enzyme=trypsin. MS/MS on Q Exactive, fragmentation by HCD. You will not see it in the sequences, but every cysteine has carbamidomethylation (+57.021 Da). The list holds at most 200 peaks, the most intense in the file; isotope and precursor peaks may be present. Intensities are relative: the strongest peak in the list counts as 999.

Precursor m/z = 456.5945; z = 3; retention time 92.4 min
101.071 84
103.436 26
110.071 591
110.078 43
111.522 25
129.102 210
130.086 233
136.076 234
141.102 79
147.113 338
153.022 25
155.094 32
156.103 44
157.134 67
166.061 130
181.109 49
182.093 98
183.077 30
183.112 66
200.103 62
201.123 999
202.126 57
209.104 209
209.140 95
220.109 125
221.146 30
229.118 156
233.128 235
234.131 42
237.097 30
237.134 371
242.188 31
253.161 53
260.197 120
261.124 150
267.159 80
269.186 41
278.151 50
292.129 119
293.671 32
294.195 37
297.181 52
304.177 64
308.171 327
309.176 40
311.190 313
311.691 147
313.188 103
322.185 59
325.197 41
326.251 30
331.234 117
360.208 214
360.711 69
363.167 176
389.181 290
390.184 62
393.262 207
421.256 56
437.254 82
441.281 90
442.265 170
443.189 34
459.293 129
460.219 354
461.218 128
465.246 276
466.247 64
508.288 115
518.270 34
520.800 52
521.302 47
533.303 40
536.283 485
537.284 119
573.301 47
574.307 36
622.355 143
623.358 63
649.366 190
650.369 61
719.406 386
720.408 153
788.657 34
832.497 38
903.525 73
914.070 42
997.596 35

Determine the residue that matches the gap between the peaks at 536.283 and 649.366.
The difference is 113.083, which corresponds to leucine or isoleucine (L/I), residue mass 113.084.

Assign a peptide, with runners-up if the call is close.
DLVHAIPYQAIK (prob. 99%)

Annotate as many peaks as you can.
147.113 → y1
260.197 → y2
331.234 → y3
459.293 → y4
622.355 → y5
719.406 → y6
360.208 → y6(2+)
832.497 → y7
903.525 → y8
520.800 → y9(2+)
229.118 → b2
465.246 → b4
233.128 → b4(2+)
536.283 → b5
649.366 → b6
129.102 → y1-H2O
130.086 → y1-NH3
242.188 → y2-H2O
441.281 → y4-H2O
442.265 → y4-NH3
518.270 → b5-H2O
201.123 → a2
437.254 → a4
508.288 → a5
181.109 → internal HA-CO
200.103 → internal QA
209.104 → internal HA
209.140 → internal VH-CO
237.134 → internal VH
261.124 → internal PY
292.129 → internal YQ
308.171 → internal VHA
313.188 → internal QAI
322.185 → internal HAI
363.167 → internal YQA
389.181 → internal PYQ
421.256 → internal LVHA
460.219 → internal PYQA
573.301 → internal PYQAI
101.071 → imm Q
110.071 → imm H
136.076 → imm Y
202.126 → a2 isotope
309.176 → internal VHA isotope
360.711 → y6(2+) isotope
390.184 → internal PYQ isotope
461.218 → internal PYQA isotope
466.247 → b4 isotope
521.302 → y9(2+) isotope
537.284 → b5 isotope
574.307 → internal PYQAI isotope
623.358 → y5 isotope
650.369 → b6 isotope
720.408 → y6 isotope

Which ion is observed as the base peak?
Ion a2 is the peak at m/z 201.123: the first 2 residues (DL), charge 1+, minus CO.

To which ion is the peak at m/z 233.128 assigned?
The ion b4(2+) gives the peak at m/z 233.128; it corresponds to the first 4 residues (DLVH), charge 2+.

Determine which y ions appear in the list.
y1, y2, y3, y4, y5, y6, y7, y8 and y9.